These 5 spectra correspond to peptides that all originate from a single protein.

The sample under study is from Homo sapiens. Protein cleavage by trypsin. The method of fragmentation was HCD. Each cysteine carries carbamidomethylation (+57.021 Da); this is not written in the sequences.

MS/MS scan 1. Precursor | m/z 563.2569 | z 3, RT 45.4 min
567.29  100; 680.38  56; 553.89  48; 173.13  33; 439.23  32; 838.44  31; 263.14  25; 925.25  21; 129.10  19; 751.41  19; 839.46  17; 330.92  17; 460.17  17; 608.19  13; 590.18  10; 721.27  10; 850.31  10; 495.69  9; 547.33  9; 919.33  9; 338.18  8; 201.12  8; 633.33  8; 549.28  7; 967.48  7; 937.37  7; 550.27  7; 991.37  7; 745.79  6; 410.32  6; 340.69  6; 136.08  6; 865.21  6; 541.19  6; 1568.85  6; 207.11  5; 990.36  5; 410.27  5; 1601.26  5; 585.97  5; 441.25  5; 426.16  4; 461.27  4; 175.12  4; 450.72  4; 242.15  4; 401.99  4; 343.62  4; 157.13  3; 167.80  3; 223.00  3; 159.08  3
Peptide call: M[Oxidation]DEESLESALQTYR, firm
Labelled peaks: 136.08 [immonium Y]; 159.08 [int SA]; 173.13 [int SL-CO]; 175.12 [y1]; 201.12 [int SL]; 242.15 [int LQ]; 338.18 [y2]; 340.69 [y5(2+)]; 439.23 [y3]; 549.28 [y4-H2O]; 550.27 [y4-NH3]; 567.29 [y4]; 590.18 [b5-H2O]; 608.19 [b5]; 680.38 [y5]; 721.27 [b6]; 751.41 [y6]; 838.44 [y7]; 850.31 [b7]; 919.33 [b8-H2O]; 967.48 [y8]; 990.36 [b9-H2O]; 991.37 [b9-H2O 13C]

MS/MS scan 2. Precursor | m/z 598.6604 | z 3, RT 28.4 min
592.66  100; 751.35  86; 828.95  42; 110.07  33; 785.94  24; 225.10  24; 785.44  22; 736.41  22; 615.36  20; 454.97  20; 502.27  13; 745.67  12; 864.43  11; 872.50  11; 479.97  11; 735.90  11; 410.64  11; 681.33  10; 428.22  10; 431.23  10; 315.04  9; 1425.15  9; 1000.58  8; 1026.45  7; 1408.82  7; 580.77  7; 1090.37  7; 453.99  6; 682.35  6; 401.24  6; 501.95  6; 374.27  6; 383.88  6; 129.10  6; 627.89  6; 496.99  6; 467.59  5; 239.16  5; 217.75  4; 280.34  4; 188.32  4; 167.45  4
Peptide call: HSVASAQLQEKLAGAQR, firm
Labelled peaks: 110.07 [immonium H]; 225.10 [b2]; 431.23 [y4]; 502.27 [y5]; 592.66 [precursor-H2O(3+)]; 615.36 [y6]; 681.33 [b7]; 735.90 [y14(2+)]; 785.44 [y15(2+)]; 785.94 [y15(2+) 13C]; 828.95 [y16(2+)]; 872.50 [y8]

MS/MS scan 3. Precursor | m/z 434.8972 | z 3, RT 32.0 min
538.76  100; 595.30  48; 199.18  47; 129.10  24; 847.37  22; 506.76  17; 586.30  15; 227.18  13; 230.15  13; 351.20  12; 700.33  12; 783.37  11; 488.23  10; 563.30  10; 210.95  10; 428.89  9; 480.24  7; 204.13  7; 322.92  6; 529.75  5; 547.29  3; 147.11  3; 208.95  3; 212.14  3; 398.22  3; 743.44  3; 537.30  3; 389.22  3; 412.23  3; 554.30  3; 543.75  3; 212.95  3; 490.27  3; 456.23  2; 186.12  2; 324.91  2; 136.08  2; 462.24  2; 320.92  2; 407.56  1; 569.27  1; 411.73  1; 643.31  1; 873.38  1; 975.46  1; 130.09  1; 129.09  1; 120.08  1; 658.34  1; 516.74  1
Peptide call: LLTKM[Oxidation]GYEFGK, firm
Labelled peaks: 120.08 [immonium F]; 129.10 [y1-H2O]; 130.09 [y1-NH3]; 136.08 [immonium Y]; 147.11 [y1]; 186.12 [y2-H2O]; 199.18 [a2]; 204.13 [y2]; 212.14 [int TK-H2O]; 227.18 [b2]; 230.15 [int TK]; 351.20 [y3]; 412.23 [b7(2+)]; 428.89 [precursor-H2O(3+)]; 456.23 [y8-CH4SO(2+)]; 462.24 [y4-H2O]; 480.24 [y4]; 488.23 [y8(2+)]; 506.76 [y9-CH4SO(2+)]; 529.75 [y9-H2O(2+)]; 538.76 [y9(2+)]; 563.30 [y10-CH4SO(2+)]; 586.30 [y10-H2O(2+)]; 595.30 [y10(2+)]; 643.31 [y5]; 700.33 [y6]; 783.37 [y7-CH4SO]; 847.37 [y7]; 975.46 [y8]

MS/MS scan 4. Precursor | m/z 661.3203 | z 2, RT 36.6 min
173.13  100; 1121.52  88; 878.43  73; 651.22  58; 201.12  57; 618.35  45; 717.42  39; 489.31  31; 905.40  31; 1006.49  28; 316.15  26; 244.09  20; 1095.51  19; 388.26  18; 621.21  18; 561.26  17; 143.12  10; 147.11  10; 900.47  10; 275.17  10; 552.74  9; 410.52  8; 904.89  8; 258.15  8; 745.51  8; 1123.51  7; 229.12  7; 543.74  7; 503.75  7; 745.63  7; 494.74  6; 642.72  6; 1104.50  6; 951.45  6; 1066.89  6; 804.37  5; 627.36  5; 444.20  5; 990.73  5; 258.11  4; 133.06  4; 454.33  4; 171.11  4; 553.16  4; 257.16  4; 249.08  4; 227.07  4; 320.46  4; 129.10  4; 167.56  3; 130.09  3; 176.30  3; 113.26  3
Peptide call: SLDQ[Deamidated]CVETLQK, firm
Labelled peaks: 129.10 [y1-H2O]; 130.09 [y1-NH3]; 147.11 [y1]; 173.13 [a2]; 201.12 [b2]; 229.12 [int LD]; 257.16 [y2-H2O]; 258.15 [y2-NH3]; 275.17 [y2]; 316.15 [b3]; 388.26 [y3]; 489.31 [y4]; 494.74 [y8-H2O(2+)]; 503.75 [y8(2+)]; 552.74 [y9-NH3(2+)]; 561.26 [y9(2+)]; 618.35 [y5]; 717.42 [y6]; 1006.49 [y8]; 1104.50 [y9-NH3]; 1121.52 [y9]

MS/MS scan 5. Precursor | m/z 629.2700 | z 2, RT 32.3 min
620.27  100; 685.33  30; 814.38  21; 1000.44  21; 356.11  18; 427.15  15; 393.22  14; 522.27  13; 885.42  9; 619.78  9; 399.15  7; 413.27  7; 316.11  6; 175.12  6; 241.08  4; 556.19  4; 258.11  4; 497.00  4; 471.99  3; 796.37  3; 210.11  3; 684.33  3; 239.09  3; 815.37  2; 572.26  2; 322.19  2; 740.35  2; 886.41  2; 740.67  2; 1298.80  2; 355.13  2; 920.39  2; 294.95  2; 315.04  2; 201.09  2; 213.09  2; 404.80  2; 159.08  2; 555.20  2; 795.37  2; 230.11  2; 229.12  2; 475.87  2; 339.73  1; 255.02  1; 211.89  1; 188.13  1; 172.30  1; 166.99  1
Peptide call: QEDAEYQ[Deamidated]AFR, good
Labelled peaks: 175.12 [y1]; 201.09 [int AE]; 230.11 [a2]; 241.08 [b2-NH3]; 258.11 [b2]; 316.11 [int EDA]; 322.19 [y2]; 355.13 [b3-H2O]; 356.11 [b3-NH3]; 393.22 [y3]; 427.15 [b4-NH3]; 522.27 [y4]; 555.20 [b5-H2O]; 556.19 [b5-NH3]; 620.27 [precursor-H2O(2+)]; 685.33 [y5]; 814.38 [y6]; 885.42 [y7]; 1000.44 [y8]

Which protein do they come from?
Zinc finger CCCH-type with G patch domain-containing protein (ZGPAT, Q8N5A5).

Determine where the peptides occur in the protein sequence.
MDEESLESALQTYR (1-14), QEDAEYQAFR (74-83), LLTKMGYEFGK (340-350), SLDQCVETLQK (373-383), HSVASAQLQEKLAGAQR (487-503).

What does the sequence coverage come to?
They cover 63 of 531 residues (12%).